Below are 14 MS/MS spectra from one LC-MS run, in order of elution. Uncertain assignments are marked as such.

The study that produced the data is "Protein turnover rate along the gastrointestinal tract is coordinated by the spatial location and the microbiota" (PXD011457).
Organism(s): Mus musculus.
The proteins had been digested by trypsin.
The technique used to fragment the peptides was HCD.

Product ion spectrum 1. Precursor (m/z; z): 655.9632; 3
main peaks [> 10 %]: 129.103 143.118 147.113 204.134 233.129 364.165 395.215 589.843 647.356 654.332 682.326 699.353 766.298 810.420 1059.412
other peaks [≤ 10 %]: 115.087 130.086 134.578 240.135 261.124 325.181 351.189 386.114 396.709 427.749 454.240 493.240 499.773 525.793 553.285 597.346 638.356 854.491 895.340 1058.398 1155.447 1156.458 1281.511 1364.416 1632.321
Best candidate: RTHTGEKPYEC[Carbamidomethyl]NQC[Carbamidomethyl]GK at M+1 [0.99]
Residues the ladder does not order: R1-H3, T4-G5, C11-Q13
Explained peaks:
* 147.113 = y1+
* 204.134 = y2+
* 364.165 = y3+
* 766.298 = y6+
* 895.340 = y7+
* 1058.398 = y8+
* 1155.447 = y9+
* 395.215 = b3+
* 553.285 = b5+
* 682.326 = b6+
* 810.420 = b7+
* 454.240 = b8++
* 129.103 = y1-H2O+
* 130.086 = y1-NH3+
* 396.709 = b7-H2O++
* 654.332 = a6+
* 1156.458 = y9+ isotope

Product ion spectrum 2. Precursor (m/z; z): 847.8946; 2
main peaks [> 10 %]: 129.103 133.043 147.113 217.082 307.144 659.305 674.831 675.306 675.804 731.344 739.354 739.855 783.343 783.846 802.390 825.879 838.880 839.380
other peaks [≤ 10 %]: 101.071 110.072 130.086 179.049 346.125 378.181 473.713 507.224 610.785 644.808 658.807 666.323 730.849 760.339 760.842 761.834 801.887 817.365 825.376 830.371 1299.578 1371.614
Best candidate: TDEQRC[Carbamidomethyl]RLQEAC[Carbamidomethyl]K at M+1 [0.99]
Residues the ladder does not order: T1-D2, Q4-R7, L8-Q9
Explained peaks:
* 147.113 = y1+
* 307.144 = y2+
* 378.181 = y3+
* 507.224 = y4+
* 674.831 = y10++
* 739.354 = y11++
* 217.082 = b2+
* 346.125 = b3+
* 473.713 = b7++
* 658.807 = b10++
* 129.103 = y1-H2O+
* 130.086 = y1-NH3+
* 731.344 = y6-NH3+
* 666.323 = y10-NH3++
* 1299.578 = b10-NH3+
* 838.880 = p-NH3++
* 101.071 = Q immonium
* 133.043 = C(cam) immonium
* 659.305 = b10++ isotope
* 739.855 = y11++ isotope
* 839.380 = p-NH3++ isotope

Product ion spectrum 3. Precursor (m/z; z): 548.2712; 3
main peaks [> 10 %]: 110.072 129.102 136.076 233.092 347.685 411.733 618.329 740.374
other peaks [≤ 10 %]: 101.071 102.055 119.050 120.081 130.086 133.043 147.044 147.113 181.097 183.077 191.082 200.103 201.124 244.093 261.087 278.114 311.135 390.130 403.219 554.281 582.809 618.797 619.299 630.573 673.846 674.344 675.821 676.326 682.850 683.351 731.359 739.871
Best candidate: YNEAQVDFRERSK at M+1 [0.99]
Residues the ladder does not order: Q5-D7, F8-S12
Explained peaks:
* 147.113 = y1+
* 411.733 = y6++
* 582.809 = y9++
* 618.329 = y10++
* 682.850 = y11++
* 739.871 = y12++
* 278.114 = b2+
* 129.102 = y1-H2O+
* 130.086 = y1-NH3+
* 403.219 = y6-NH3++
* 673.846 = y11-H2O++
* 731.359 = y12-NH3++
* 261.087 = b2-NH3+
* 390.130 = b3-NH3+
* 200.103 = int. AQ
* 244.093 = int. NE
* 101.071 = Q immonium
* 102.055 = E immonium
* 120.081 = F immonium
* 136.076 = Y immonium
* 674.344 = y11-H2O++ isotope
* 683.351 = y11++ isotope
* 740.374 = y12++ isotope

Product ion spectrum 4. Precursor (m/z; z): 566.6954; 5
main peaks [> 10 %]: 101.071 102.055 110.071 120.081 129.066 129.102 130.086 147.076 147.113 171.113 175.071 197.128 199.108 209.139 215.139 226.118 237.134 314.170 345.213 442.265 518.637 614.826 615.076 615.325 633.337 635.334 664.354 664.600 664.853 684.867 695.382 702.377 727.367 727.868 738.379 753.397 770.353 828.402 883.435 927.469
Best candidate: SSPTPRATAPQTQHVSPMRQVEPPTK at M+1 [0.90]
Residues the ladder does not order: P3-Q13, S16-E22, P24-T25
Explained peaks:
* 147.113 = y1+
* 345.213 = y3+
* 442.265 = y4+
* 635.334 = y11++
* 684.867 = y12++
* 753.397 = y13++
* 175.071 = b2+
* 129.102 = y1-H2O+
* 130.086 = y1-NH3+
* 147.076 = a2+
* 101.071 = Q immonium
* 102.055 = E immonium
* 110.071 = H immonium

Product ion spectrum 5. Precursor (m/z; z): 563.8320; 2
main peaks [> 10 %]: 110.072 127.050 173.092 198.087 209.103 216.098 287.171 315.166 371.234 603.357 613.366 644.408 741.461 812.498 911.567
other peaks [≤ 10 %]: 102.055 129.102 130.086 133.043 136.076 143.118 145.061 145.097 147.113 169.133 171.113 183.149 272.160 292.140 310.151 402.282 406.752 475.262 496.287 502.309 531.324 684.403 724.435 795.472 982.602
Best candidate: [Carbamyl]-TAVAPIERVK [0.90]
Residues the ladder does not order: R8-V9
Explained peaks:
* 147.113 = y1+
* 402.282 = y3+
* 531.324 = y4+
* 644.408 = y5+
* 741.461 = y6+
* 371.234 = y6++
* 812.498 = y7+
* 406.752 = y7++
* 911.567 = y8+
* 982.602 = y9+
* 145.061 = b1+
* 216.098 = b2+
* 315.166 = b3+
* 129.102 = y1-H2O+
* 130.086 = y1-NH3+
* 724.435 = y6-NH3+
* 795.472 = y7-NH3+
* 198.087 = b2-H2O+
* 287.171 = a3+
* 143.118 = int. AV-CO
* 171.113 = int. AV
* 496.287 = int. PIER
* 102.055 = E immonium

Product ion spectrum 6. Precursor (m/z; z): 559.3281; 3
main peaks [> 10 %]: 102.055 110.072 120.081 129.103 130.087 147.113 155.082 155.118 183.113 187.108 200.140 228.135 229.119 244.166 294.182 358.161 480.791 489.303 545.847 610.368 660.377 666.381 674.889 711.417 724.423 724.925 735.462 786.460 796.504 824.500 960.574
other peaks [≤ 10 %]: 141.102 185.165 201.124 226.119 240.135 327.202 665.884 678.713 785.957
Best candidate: NLVEELPQPRRVPK at M+1 [0.99]
Residues the ladder does not order: N1-L2, P7-V12
Explained peaks:
* 147.113 = y1+
* 244.166 = y2+
* 489.303 = y8++
* 545.847 = y9++
* 610.368 = y10++
* 674.889 = y11++
* 724.423 = y12++
* 228.135 = b2+
* 327.202 = b3+
* 129.103 = y1-H2O+
* 130.087 = y1-NH3+
* 735.462 = y6-NH3+
* 960.574 = y8-NH3+
* 480.791 = y8-NH3++
* 665.884 = y11-H2O++
* 666.381 = y11-NH3++
* 200.140 = a2+
* 201.124 = int. VE-CO
* 226.119 = int. PQ
* 229.119 = int. VE
* 358.161 = int. VEE
* 102.055 = E immonium
* 724.925 = y12++ isotope

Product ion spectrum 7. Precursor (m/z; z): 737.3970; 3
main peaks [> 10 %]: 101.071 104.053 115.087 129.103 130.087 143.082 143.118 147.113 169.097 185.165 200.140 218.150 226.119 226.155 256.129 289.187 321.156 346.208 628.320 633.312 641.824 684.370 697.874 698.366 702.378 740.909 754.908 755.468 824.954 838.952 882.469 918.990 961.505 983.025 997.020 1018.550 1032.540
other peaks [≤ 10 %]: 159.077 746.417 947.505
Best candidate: [Carbamidomethyl]-LWRDGRGAAQNIIPASTGAAK [0.45]; alternatively LWRD[Carbamidomethyl]GRGAAQNIIPASTGAAK [0.05]
The doubt is over which residue is modified.
Explained peaks (best match):
* 147.113 = y1+
* 218.150 = y2+
* 289.187 = y3+
* 346.208 = y4+
* 702.378 = y8+
* 628.320 = b4+
* 641.824 = b11++
* 698.366 = b12++
* 754.908 = b13++
* 838.952 = b15++
* 882.469 = b16++
* 961.505 = b18++
* 997.020 = b19++
* 1032.540 = b20++
* 129.103 = y1-H2O+
* 130.087 = y1-NH3+
* 200.140 = y2-H2O+
* 684.370 = y8-H2O+
* 918.990 = y19-NH3++
* 633.312 = b11-NH3++
* 143.118 = a1+
* 115.087 = int. AA-CO
* 143.082 = int. AA
* 159.077 = int. AS
* 169.097 = int. PA
* 256.129 = int. PAS
* 101.071 = Q immonium

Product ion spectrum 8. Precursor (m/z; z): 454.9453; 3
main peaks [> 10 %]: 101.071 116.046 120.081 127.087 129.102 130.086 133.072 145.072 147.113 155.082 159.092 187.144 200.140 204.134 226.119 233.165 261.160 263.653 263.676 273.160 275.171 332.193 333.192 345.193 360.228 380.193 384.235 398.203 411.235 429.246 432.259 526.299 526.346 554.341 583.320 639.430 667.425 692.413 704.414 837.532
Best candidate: [Carbamidomethyl]-GIRAVLLGPPGAGK [0.65]
Explained peaks:
* 147.113 = y1+
* 204.134 = y2+
* 275.171 = y3+
* 332.193 = y4+
* 429.246 = y5+
* 526.299 = y6+
* 263.653 = y6++
* 583.320 = y7+
* 384.235 = b3+
* 554.341 = b5+
* 667.425 = b6+
* 837.532 = b8+
* 129.102 = y1-H2O+
* 130.086 = y1-NH3+
* 200.140 = a2+
* 526.346 = a5+
* 639.430 = a6+
* 127.087 = int. GP-CO
* 155.082 = int. GP
* 226.119 = int. PGA
* 380.193 = int. PPGAG

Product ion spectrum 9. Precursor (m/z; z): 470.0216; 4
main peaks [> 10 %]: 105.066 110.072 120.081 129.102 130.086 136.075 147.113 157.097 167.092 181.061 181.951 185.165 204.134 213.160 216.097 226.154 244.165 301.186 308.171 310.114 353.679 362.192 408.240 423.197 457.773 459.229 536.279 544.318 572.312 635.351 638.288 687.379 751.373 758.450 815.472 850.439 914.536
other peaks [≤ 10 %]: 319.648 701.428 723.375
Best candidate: [Carbamidomethyl]-SQIHDIVLVGGSTRIPK [0.35]; alternatively SQIH[Carbamidomethyl]DIVLVGGSTRIPK [0.30]; alternatively SQIHD[Carbamidomethyl]IVLVGGSTRIPK [0.05]
The doubt is over which residue is modified.
Explained peaks (best match):
* 147.113 = y1+
* 244.165 = y2+
* 701.428 = y6+
* 758.450 = y7+
* 815.472 = y8+
* 408.240 = y8++
* 914.536 = y9+
* 457.773 = y9++
* 638.288 = b5+
* 319.648 = b5++
* 751.373 = b6+
* 850.439 = b7+
* 129.102 = y1-H2O+
* 130.086 = y1-NH3+
* 226.154 = y2-H2O+
* 723.375 = a6+
* 157.097 = int. VG
* 185.165 = int. IV-CO
* 213.160 = int. IV
* 110.072 = H immonium

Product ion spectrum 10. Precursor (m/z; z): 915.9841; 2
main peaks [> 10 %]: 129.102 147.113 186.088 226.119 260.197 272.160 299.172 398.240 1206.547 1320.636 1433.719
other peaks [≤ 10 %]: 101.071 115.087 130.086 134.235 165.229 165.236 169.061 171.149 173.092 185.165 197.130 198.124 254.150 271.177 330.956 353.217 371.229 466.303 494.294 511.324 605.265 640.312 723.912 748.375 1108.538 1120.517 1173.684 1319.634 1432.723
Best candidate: ANLVLLSGANEGRC[Carbamidomethyl]DLK at M+1 [0.99]
Residues the ladder does not order: A1-N2, S7-E11, G12-D15
Explained peaks:
* 147.113 = y1+
* 260.197 = y2+
* 748.375 = y6+
* 1206.547 = y11+
* 1319.634 = y12+
* 1432.723 = y13+
* 186.088 = b2+
* 299.172 = b3+
* 398.240 = b4+
* 511.324 = b5+
* 129.102 = y1-H2O+
* 130.086 = y1-NH3+
* 169.061 = b2-NH3+
* 494.294 = b5-NH3+
* 271.177 = a3+
* 371.229 = int. LLSG
* 1320.636 = y12+ isotope
* 1433.719 = y13+ isotope

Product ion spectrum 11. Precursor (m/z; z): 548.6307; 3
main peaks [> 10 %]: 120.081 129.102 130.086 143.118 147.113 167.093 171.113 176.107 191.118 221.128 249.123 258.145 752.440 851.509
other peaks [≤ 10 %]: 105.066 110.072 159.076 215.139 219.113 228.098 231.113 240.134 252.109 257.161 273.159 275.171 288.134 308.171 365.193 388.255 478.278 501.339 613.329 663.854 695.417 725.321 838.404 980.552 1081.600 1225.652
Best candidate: VAFTGSTEVGH[Carbamidomethyl]LIQK [0.90]
Residues the ladder does not order: V1-A2, G5-S6
Explained peaks:
* 147.113 = y1+
* 275.171 = y2+
* 388.255 = y3+
* 501.339 = y4+
* 695.417 = y5+
* 752.440 = y6+
* 851.509 = y7+
* 980.552 = y8+
* 1081.600 = y9+
* 1225.652 = y11+
* 613.329 = y11++
* 663.854 = y12++
* 171.113 = b2+
* 129.102 = y1-H2O+
* 130.086 = y1-NH3+
* 257.161 = y2-H2O+
* 258.145 = y2-NH3+
* 143.118 = a2+
* 159.076 = int. TG
* 191.118 = int. AF-CO
* 219.113 = int. AF
* 221.128 = int. FT-CO
* 231.113 = int. FT-H2O
* 249.123 = int. FT
* 252.109 = int. GH[Carbamidomethyl]
* 308.171 = int. H[Carbamidomethyl]L
* 365.193 = int. GH[Carbamidomethyl]L
* 478.278 = int. GH[Carbamidomethyl]LI
* 110.072 = H immonium
* 120.081 = F immonium

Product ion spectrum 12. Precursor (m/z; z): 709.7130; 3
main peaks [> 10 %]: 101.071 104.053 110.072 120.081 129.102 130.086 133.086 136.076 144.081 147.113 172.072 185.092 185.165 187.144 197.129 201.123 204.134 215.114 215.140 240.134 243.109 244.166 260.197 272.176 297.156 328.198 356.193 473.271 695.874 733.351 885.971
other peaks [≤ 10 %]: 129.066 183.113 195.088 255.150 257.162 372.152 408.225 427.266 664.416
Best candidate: GGGALVENTTTGLSRDVHTLK at M+1 [0.90]
Residues the ladder does not order: V6-T19
Explained peaks:
* 147.113 = y1+
* 260.197 = y2+
* 885.971 = y16++
* 172.072 = b3+
* 243.109 = b4+
* 356.193 = b5+
* 129.102 = y1-H2O+
* 130.086 = y1-NH3+
* 215.114 = a4+
* 328.198 = a5+
* 110.072 = H immonium

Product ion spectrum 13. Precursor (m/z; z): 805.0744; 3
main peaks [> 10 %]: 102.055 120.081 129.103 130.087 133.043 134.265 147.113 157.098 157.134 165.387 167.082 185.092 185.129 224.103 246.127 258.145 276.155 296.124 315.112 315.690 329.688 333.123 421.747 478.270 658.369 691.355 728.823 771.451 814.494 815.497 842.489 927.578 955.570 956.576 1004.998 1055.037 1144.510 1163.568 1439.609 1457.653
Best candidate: LAPGRSLFIPSESSYDRC[Carbamidomethyl]VEK at M+2 [0.90]
Residues the ladder does not order: L1-A2, P3-F8, P10-D16, R17-V19
Explained peaks:
* 147.113 = y1+
* 276.155 = y2+
* 691.355 = y5+
* 728.823 = y12++
* 185.129 = b2+
* 842.489 = b8+
* 421.747 = b8++
* 955.570 = b9+
* 129.103 = y1-H2O+
* 130.087 = y1-NH3+
* 258.145 = y2-H2O+
* 1439.609 = y12-NH3+
* 157.134 = a2+
* 814.494 = a8+
* 927.578 = a9+
* 157.098 = int. PS-CO
* 167.082 = int. PS-H2O
* 185.092 = int. PS
* 658.369 = int. PGRSLF
* 102.055 = E immonium
* 120.081 = F immonium
* 133.043 = C(cam) immonium
* 815.497 = a8+ isotope
* 956.576 = b9+ isotope

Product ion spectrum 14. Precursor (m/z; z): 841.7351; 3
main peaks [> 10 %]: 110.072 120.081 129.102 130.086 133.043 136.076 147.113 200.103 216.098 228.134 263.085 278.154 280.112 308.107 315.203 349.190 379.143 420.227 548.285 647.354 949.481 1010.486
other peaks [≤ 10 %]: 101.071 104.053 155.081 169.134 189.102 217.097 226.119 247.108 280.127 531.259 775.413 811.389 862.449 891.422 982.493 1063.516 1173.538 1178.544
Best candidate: C[Carbamidomethyl]FALYRQAYTANNSSQVQAAMK at M+1 [0.75]; alternatively C[Carbamidomethyl]FALYRQAYTAN[Deamidated]NSSQVQAAMK [0.20]
The extra dalton could be deamidation or an isotope peak.
Explained peaks (best match):
* 147.113 = y1+
* 278.154 = y2+
* 349.190 = y3+
* 420.227 = y4+
* 548.285 = y5+
* 647.354 = y6+
* 775.413 = y7+
* 862.449 = y8+
* 949.481 = y9+
* 1063.516 = y10+
* 308.107 = b2+
* 379.143 = b3+
* 811.389 = b6+
* 1010.486 = b8+
* 129.102 = y1-H2O+
* 130.086 = y1-NH3+
* 531.259 = y5-NH3+
* 133.043 = a1+
* 280.112 = a2+
* 982.493 = a8+
* 200.103 = int. QA
* 216.098 = int. SQ
* 228.134 = int. QV
* 101.071 = Q immonium
* 104.053 = M immonium
* 120.081 = F immonium
* 136.076 = Y immonium